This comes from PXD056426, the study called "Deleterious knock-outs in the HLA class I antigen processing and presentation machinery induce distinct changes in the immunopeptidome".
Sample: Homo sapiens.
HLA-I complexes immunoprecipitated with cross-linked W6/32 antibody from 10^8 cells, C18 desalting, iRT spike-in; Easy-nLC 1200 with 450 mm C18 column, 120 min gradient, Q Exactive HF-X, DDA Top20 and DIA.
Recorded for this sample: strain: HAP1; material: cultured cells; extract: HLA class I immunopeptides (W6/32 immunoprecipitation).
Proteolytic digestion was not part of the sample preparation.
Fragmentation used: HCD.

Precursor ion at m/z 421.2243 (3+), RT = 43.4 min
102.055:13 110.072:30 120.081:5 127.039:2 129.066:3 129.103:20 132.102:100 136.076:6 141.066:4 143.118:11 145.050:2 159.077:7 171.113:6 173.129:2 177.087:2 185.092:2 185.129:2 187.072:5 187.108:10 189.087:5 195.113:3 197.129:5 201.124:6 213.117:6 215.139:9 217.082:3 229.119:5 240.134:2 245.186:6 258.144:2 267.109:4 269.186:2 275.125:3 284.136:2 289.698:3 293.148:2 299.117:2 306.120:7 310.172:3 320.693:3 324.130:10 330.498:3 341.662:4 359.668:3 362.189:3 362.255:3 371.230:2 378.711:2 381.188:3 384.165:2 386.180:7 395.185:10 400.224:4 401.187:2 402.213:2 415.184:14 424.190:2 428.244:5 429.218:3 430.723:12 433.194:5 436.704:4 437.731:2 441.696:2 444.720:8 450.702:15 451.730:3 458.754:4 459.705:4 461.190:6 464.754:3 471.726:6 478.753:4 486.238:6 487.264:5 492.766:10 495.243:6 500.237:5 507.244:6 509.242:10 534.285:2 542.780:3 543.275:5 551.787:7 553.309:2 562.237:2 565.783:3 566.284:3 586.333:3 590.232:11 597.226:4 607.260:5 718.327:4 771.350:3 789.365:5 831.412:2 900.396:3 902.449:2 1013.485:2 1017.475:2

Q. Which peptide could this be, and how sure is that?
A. GEHHEKAVELL
Est. probability: 99%

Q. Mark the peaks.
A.
| m/z | ion |
|---|---|
| 132.102 | y1 |
| 110.072 | Imm-H |
| 102.055 | Imm-E |
| 590.232 | b5 |
| 509.242 | b9 2+ |
| 324.130 | b3 |
| 395.185 | b7 2+ |
| 444.720 | b8 2+ |
| 386.180 | b7-H2O 2+ |
| 306.120 | b3-H2O |
| 159.077 | a2 |
| 461.190 | b4 |
| 245.186 | y2 |
| 187.072 | b2 |
| 433.194 | a4 |
| 500.237 | b9-H2O 2+ |
| 789.365 | b7 |
| 718.327 | b6 |
| 566.284 | b10 2+ iso1 |
| 771.350 | b7-H2O |
| 359.668 | b6 2+ |
| 565.783 | b10 2+ |
| 1017.475 | b9 |
| 562.237 | a5 |
| 402.213 | y10 3+ |